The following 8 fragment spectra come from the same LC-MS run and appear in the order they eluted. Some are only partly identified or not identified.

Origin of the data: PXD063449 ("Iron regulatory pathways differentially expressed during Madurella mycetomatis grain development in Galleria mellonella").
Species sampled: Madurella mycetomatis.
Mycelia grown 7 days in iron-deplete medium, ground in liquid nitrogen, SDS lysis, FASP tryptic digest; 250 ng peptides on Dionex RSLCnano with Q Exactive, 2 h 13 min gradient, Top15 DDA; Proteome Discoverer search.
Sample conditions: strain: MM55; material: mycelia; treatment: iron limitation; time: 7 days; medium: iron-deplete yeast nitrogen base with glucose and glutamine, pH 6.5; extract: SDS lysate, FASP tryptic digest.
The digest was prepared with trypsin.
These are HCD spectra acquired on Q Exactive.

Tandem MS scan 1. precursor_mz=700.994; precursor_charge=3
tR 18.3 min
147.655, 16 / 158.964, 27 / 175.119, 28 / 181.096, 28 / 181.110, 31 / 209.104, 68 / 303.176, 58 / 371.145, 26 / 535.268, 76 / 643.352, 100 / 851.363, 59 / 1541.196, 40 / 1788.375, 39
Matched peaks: 175.119: y(1); 303.176: y(2); 643.352: y(5); 851.363: b(8)
Top candidate: YQEGTANSHLQNDPKDQR
Confidence: 0.60
Not ruled out: n/a

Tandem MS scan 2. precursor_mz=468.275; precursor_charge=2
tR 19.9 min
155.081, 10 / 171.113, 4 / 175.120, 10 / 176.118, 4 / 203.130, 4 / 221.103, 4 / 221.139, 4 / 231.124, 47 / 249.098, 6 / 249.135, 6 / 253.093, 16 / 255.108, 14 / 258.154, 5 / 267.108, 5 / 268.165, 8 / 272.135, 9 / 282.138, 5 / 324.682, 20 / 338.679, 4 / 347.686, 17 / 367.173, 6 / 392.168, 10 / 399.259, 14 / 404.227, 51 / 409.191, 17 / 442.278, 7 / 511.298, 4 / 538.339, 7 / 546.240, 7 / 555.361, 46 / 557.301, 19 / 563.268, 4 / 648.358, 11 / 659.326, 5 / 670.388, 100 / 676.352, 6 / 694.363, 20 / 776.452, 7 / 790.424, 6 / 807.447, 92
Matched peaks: 175.120: y(1); 670.388: y(6); 807.447: y(7); 404.227: y(7)²⁺; 790.424: y(7)-NH3; 249.135: b(2)-NH3; 258.154: b(5)-H2O²⁺; 171.113: internal GI; 268.165: internal GIP
Top candidate: KHGIPEVR
Confidence: 0.40
Not ruled out: n/a

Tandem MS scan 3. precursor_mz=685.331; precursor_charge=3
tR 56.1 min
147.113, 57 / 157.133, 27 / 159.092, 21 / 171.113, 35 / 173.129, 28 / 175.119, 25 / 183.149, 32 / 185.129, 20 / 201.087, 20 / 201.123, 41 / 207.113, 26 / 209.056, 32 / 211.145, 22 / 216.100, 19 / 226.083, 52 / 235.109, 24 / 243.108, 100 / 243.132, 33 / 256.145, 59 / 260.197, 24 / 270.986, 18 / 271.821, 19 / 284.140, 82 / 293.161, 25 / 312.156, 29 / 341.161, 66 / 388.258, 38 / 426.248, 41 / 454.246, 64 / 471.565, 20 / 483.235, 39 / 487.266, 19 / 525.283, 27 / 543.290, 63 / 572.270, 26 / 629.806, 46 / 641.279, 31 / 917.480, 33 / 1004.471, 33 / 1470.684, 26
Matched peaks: none
Top candidate: none found

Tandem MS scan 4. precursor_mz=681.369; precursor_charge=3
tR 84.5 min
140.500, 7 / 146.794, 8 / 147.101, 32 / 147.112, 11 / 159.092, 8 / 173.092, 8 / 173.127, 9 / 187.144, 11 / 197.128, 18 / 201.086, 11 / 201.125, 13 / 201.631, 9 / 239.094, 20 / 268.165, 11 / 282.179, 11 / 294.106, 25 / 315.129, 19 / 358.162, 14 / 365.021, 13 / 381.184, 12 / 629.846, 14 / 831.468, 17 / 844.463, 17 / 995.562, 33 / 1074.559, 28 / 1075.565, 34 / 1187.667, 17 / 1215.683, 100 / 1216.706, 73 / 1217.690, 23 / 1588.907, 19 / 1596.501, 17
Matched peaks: 147.112: y(1); 844.463: y(7); 1074.559: y(9); 629.846: y(11)²⁺; 197.128: b(2)-H2O; 268.165: b(3)-H2O; 187.144: a(2); 1075.565: y(9) M+1
Top candidate: LTAENLAAAITEALRPEMK
Confidence: 0.90
Not ruled out: n/a

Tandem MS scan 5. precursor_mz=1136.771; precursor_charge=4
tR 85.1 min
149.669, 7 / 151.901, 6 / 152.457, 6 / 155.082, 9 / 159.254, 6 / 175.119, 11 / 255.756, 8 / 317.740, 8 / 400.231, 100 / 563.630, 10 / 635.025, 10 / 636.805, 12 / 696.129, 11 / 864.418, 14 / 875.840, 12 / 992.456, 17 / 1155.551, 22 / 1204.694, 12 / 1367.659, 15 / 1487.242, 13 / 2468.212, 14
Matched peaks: none
Top candidate: no peptide assigned

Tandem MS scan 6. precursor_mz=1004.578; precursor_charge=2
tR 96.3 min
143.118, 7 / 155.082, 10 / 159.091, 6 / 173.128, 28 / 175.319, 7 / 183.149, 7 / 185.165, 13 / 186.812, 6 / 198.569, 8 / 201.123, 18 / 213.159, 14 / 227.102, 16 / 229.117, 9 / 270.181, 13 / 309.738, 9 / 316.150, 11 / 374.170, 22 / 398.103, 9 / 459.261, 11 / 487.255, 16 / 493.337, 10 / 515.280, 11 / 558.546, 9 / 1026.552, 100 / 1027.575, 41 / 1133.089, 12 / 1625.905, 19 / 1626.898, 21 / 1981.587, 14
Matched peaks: 1026.552: y(9); 1625.905: y(14); 213.159: b(2); 270.181: b(3); 185.165: a(2); 316.150: internal VES; 374.170: internal PEF; 487.255: internal LPEF; 1626.898: y(14) M+1
Top candidate: VLGLPEFLLPPVESQLTR
Confidence: 0.60
Not ruled out: n/a

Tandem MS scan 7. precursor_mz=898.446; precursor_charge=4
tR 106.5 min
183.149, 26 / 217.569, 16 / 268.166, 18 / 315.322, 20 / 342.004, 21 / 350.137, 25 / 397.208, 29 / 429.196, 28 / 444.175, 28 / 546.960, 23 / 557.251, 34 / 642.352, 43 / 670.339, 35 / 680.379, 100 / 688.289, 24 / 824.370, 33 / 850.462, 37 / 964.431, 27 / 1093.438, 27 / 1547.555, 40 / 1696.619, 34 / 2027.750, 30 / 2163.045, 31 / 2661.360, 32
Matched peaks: 680.379: y(6); 850.462: y(8); 444.175: b(4); 557.251: b(5); 670.339: b(6); 268.166: internal PLG; 397.208: internal PLGE; 429.196: internal AEDI
Top candidate: QAEDILIPLGEYFQIQDDYLDNFGLPEHIGK
Confidence: 0.60
Not ruled out: n/a

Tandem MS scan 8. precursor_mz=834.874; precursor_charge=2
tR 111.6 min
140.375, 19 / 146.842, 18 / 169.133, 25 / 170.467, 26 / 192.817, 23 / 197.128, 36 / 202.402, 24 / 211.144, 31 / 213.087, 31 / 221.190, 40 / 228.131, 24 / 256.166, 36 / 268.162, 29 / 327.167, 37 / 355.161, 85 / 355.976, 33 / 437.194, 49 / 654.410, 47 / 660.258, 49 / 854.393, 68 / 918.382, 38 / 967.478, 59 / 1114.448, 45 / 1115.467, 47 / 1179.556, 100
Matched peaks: none
Top candidate: unidentified